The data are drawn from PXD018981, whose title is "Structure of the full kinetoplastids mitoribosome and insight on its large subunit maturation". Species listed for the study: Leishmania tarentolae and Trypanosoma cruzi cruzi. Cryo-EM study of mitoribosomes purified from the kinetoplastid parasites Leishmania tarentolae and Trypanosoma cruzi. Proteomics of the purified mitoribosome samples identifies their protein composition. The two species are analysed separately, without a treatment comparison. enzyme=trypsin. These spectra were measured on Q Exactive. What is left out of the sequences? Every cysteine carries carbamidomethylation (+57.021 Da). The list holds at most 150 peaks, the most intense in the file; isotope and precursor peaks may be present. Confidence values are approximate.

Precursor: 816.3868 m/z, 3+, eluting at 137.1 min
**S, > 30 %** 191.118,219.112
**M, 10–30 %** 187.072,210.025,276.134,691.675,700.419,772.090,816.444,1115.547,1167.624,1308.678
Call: FAGESNEESTLDYLLENFGRR
How sure: 60%
Next best: other - 40%
Precursor neutral mass: 2446.139 Da
Fragment annotation:
1167.624,y9
219.112,b2
276.134,b3
191.118,a2
187.072,GE internal